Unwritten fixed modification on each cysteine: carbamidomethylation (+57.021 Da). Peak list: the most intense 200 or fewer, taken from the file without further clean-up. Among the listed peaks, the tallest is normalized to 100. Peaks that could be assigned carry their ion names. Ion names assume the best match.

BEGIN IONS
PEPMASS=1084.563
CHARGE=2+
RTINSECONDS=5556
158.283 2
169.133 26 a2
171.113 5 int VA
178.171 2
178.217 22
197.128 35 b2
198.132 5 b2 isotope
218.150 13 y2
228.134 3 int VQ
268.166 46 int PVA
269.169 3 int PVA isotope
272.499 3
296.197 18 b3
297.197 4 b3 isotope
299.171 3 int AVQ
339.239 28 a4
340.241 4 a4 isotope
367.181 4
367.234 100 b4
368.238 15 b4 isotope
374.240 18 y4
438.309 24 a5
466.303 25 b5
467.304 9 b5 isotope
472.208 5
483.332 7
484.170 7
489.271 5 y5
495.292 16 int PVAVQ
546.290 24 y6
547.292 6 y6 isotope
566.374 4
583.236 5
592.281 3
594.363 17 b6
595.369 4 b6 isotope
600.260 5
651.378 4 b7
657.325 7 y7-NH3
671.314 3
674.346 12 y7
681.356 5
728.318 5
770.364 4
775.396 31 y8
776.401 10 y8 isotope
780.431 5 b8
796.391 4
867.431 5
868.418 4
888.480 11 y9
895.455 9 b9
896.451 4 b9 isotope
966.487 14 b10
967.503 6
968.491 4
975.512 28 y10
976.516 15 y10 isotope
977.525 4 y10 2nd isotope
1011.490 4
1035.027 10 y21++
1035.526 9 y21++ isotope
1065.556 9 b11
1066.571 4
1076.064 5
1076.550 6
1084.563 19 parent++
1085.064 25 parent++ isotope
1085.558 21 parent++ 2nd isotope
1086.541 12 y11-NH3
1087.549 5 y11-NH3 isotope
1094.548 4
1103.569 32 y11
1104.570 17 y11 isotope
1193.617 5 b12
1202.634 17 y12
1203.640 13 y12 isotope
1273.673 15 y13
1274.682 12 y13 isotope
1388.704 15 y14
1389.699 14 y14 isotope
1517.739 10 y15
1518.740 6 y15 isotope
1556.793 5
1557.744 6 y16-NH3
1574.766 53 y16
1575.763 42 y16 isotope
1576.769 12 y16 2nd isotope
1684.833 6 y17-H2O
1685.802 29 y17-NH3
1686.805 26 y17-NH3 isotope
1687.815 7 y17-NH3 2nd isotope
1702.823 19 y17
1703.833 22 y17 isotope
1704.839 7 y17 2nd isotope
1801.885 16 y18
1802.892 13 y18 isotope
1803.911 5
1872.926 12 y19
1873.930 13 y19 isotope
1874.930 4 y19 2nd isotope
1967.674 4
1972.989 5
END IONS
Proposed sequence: VPVAVQGEDAVQSLTQGDGVAK, 99%
Mods: none | Calculated monoisotopic mass: 2167.1121 Da | Explained intensity: 88% | Bond coverage: 19 of 21 | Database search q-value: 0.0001 | Measured neutral mass: 2167.111 Da

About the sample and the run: The sample comes from Macaca mulatta. Conditions of this sample: material: depleted plasma; health: cortical injury of primary motor cortex; time: 14 days after injury (before second infusion). Proteolysis was carried out with trypsin. Fragmentation: HCD; instrument: Orbitrap Fusion Lumos.